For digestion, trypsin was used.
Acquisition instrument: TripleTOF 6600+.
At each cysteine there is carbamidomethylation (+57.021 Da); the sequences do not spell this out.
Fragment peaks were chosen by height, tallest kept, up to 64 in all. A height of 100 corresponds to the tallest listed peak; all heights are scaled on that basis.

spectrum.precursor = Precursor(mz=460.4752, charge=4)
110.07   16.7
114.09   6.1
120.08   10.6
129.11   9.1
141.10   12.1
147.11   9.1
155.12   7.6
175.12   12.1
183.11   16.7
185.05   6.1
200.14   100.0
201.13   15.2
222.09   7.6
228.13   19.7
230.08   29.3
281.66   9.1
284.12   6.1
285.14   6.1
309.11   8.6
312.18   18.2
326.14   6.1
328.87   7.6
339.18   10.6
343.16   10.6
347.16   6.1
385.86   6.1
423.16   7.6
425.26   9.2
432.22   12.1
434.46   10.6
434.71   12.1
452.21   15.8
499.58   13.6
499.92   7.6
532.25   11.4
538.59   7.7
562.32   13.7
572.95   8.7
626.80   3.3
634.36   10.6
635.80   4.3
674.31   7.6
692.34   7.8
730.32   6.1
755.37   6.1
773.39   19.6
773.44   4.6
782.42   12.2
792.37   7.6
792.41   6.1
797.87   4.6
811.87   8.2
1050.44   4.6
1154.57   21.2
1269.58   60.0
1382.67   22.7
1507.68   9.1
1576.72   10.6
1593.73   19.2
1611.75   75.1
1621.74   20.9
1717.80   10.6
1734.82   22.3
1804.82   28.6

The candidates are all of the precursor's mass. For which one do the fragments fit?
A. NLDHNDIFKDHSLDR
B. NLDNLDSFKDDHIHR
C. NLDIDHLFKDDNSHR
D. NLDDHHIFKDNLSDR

The answer is NLDNLDSFKDDHIHR, option B.

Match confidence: 99%
Peak annotations: imm(H) = 110.07; imm(F) = 120.08; a2 = 200.14; b2 = 228.13; y4^2 = 281.66; y2 = 312.18; y5^2 = 339.18; b3 = 343.16; y3 = 425.26; y12^3 = 499.58; y4 = 562.32; y10-NH3^2 = 626.80; y6 = 792.37; y13-NH3^2 = 797.87; y9 = 1154.57; y10 = 1269.58; y11 = 1382.67; y13-H2O = 1593.73; y13 = 1611.75